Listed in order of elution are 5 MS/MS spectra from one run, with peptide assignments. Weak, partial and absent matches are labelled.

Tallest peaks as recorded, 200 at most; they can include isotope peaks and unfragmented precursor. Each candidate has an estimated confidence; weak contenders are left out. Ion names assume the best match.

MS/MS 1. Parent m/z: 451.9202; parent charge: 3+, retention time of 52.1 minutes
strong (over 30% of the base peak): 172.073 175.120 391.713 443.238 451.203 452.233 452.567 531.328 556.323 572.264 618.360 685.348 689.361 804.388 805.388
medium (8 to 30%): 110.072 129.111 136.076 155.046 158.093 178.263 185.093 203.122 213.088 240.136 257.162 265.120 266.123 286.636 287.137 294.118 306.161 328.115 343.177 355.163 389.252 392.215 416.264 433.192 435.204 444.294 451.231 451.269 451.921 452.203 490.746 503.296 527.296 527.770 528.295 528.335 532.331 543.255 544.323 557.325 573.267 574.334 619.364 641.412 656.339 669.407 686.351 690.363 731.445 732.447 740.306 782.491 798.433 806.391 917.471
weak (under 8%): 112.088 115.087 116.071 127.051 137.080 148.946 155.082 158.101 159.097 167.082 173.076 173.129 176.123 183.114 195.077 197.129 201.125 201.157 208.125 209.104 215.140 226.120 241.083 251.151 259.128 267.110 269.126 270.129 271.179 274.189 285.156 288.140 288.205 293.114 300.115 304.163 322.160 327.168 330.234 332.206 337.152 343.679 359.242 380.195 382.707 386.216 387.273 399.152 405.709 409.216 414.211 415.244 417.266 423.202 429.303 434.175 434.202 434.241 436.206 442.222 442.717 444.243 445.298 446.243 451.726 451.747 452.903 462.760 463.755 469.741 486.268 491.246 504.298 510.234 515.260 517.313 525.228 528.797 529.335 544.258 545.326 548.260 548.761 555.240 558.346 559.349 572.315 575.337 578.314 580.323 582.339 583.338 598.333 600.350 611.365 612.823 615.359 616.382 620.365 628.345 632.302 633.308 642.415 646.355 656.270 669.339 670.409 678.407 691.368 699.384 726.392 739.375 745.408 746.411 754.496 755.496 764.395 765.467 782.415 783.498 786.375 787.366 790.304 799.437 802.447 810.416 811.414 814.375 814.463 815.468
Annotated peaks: 175.120 y1, 306.161 y2, 435.204 y3, 572.264 y4, 286.636 y4²⁺, 685.348 y5, 343.177 y5²⁺, 798.433 y6, 158.093 b3²⁺, 443.238 b4, 556.323 b5, 669.407 b6, 782.491 b7, 555.240 y4-NH3, 765.467 b7-NH3, 415.244 a4, 641.412 a6, 754.496 a7, 446.243 parent-NH3³⁺, 451.921 parent³⁺, 269.126 internal-GTQ-H2O, 287.137 internal-GTQ, 380.195 internal-LHE, 110.072 Imm-H, 112.088 Imm-R-NH3, 176.123 y1 M+1, 288.140 internal-GTQ M+1, 343.679 y5²⁺ M+1, 436.206 y3 M+1, 444.243 b4 M+1, 557.325 b5 M+1, 573.267 y4 M+1, 642.415 a6 M+1, 670.409 b6 M+1, 686.351 y5 M+1, 755.496 a7 M+1, 783.498 b7 M+1, 799.437 y6 M+1
Candidate sequences:
1. RGTQILLHEMR	0.98
Looks chimeric with: GNISSGLVR, charge 2, m/z 451.76; its peaks: 172.073 b2, 274.189 y2, 285.156 b3, 387.273 y3, 444.294 y4, 531.328 y5, 618.360 y6, 731.445 y7

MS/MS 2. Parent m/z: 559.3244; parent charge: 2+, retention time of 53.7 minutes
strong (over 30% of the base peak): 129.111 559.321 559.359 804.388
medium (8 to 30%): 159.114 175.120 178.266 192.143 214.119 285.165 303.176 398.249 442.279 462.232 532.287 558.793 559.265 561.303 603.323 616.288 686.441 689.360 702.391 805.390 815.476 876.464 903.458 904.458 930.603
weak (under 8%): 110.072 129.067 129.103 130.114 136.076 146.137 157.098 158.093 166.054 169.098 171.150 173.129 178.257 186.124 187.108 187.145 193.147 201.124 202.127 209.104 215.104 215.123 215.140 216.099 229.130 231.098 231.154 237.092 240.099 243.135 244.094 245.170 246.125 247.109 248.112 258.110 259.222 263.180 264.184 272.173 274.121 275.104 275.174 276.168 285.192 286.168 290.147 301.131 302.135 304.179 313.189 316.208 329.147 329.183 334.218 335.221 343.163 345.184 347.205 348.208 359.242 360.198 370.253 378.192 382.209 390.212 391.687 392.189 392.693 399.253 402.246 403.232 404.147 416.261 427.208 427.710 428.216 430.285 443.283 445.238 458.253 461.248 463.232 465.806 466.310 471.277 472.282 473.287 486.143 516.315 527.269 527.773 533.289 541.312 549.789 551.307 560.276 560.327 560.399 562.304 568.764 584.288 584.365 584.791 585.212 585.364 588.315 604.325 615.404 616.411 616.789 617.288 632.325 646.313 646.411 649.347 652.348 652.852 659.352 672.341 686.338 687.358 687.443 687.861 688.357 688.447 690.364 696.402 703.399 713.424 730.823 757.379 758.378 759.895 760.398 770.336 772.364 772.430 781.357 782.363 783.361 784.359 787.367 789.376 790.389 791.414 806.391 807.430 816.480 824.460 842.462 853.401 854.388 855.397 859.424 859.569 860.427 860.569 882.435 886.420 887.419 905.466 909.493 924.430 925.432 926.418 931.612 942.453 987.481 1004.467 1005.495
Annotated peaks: none
Candidate sequences: unknown
Some peaks fit a peptide that may have been co-isolated: GGVVDQVDATR, charge 2, m/z 558.79; its peaks: 175.120 y1, 214.119 b3, 276.168 y2, 313.189 b4, 347.205 y3, 428.216 b5, 462.232 y4, 561.303 y5, 689.360 y6, 804.388 y7, 903.458 y8, 942.453 b10

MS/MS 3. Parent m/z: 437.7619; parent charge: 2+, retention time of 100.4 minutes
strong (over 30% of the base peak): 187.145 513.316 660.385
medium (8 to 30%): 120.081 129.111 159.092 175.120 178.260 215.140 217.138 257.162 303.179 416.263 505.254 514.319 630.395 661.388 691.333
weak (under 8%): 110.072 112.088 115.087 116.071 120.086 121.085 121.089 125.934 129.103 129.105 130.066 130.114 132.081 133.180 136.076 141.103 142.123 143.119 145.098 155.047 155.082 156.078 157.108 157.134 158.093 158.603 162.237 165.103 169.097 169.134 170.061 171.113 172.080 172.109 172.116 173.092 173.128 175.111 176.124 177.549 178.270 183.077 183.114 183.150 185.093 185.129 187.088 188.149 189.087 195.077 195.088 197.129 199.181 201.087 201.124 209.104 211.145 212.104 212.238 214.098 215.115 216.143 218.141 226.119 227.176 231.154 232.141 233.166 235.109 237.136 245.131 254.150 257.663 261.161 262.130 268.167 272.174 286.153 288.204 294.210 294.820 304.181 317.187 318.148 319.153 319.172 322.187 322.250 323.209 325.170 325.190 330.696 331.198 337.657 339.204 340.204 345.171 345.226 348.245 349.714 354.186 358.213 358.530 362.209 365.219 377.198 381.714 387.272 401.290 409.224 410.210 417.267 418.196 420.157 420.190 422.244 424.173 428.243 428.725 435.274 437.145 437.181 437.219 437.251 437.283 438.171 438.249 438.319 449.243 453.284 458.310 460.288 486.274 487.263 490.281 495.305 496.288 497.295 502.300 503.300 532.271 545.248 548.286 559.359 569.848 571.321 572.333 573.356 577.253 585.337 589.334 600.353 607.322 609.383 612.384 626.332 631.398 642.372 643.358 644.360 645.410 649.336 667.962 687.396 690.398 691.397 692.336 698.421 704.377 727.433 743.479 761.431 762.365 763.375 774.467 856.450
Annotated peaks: 175.120 y1, 303.179 y3, 416.263 y4, 513.316 y5, 257.162 y5²⁺, 660.385 y6, 330.696 y6²⁺, 215.140 b2, 362.209 b3, 157.108 y1-H2O, 158.093 y1-NH3, 286.153 y3-NH3, 496.288 y5-NH3, 643.358 y6-NH3, 322.187 y6-NH3²⁺, 197.129 b2-H2O, 187.145 a2, 143.119 internal-LG-CO, 171.113 internal-LG, 183.150 internal-PL-CO, 211.145 internal-PL, 233.166 internal-IF-CO, 245.131 internal-FP, 261.161 internal-IF, 268.167 internal-PLG, 339.204 internal-PLGA, 358.213 internal-IFP, 112.088 Imm-R-NH3, 120.081 Imm-F, 121.085 Imm-F M+1, 176.124 y1 M+1, 188.149 a2 M+1, 216.143 b2 M+1, 257.663 y5²⁺ M+1, 304.181 y3 M+1, 331.198 y6²⁺ M+1, 340.204 internal-PLGA M+1, 417.267 y4 M+1, 497.295 y5-NH3 M+1, 514.319 y5 M+1, 644.360 y6-NH3 M+1, 661.388 y6 M+1
Candidate sequences:
1. TIFPLGAR	0.60
2. TIFPLAGR	0.20

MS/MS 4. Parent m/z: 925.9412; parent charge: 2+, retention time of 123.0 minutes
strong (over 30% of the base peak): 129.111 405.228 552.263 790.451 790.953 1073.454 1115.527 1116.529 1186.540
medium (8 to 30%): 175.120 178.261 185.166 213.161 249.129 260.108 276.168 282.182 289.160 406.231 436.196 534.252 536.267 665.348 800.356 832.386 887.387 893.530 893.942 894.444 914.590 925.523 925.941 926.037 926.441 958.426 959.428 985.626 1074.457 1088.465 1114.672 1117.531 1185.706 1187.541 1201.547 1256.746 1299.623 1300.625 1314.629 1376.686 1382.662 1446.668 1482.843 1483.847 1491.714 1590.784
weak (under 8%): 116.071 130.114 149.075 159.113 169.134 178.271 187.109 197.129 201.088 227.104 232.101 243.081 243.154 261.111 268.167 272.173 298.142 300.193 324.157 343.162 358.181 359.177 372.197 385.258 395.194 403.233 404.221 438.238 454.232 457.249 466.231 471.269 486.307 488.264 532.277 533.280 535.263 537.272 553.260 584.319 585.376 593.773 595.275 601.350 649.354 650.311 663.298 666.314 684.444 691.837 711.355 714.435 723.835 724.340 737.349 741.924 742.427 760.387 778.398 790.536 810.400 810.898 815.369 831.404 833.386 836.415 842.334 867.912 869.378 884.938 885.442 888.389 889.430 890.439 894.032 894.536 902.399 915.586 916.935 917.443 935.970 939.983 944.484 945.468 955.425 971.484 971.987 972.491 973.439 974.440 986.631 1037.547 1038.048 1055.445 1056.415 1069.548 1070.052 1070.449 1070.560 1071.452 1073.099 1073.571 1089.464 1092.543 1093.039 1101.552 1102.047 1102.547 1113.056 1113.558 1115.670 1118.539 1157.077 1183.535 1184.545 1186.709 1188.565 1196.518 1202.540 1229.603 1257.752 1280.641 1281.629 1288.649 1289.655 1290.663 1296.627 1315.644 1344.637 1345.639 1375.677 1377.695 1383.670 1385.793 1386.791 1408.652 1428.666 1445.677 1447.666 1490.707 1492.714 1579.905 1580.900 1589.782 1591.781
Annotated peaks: none
Candidate sequences: unknown

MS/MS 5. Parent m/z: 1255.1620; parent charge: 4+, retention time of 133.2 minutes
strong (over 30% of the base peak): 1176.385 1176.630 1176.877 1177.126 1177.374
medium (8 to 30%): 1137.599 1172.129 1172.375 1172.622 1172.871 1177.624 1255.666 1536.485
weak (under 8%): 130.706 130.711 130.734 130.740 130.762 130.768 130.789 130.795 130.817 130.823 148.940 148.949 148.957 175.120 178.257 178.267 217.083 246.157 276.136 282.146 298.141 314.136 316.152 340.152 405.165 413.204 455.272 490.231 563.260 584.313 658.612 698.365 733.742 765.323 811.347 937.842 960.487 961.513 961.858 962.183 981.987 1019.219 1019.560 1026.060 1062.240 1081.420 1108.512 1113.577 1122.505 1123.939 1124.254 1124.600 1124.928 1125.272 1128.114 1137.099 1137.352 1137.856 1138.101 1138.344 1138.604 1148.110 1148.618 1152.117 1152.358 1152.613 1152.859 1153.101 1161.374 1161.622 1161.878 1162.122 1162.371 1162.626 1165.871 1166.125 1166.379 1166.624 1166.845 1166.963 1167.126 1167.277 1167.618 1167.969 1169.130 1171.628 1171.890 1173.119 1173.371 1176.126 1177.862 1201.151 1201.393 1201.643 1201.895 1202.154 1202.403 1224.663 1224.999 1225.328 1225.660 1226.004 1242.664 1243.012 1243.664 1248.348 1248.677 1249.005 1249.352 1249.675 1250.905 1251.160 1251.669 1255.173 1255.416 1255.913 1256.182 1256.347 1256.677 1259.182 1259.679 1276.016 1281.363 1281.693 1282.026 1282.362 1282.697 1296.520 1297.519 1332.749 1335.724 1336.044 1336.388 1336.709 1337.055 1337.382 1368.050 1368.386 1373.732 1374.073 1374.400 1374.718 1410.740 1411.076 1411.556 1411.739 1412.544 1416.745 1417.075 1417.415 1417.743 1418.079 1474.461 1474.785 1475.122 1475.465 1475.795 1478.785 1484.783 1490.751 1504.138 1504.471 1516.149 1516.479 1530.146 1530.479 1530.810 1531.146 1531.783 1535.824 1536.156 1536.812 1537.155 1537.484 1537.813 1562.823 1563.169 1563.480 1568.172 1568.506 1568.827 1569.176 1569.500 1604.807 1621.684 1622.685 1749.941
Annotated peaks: none
Candidate sequences: unassigned

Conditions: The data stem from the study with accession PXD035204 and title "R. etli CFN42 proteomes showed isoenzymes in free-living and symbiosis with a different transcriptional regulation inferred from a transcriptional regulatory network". The sample was obtained from Rhizobium etli CFN 42. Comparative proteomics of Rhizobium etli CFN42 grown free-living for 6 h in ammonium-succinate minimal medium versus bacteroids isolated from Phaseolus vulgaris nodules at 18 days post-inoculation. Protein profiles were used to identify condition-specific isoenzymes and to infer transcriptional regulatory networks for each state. Cells lysed in urea/CHAPS, reduced, alkylated with IAA, ethanol-precipitated, lysines chemically acetylated, trypsin-digested, SDC removed; nano-LC-MS/MS on Orbitrap, MaxQuant label-free identification. Recorded for this sample: strain: CFN42; material: bacteroids from root nodules; setting: symbiosis with Phaseolus vulgaris; time: 18 days post-inoculation. The protein sample was treated with trypsin for digestion. Which instrument and fragmentation? LTQ and HCD.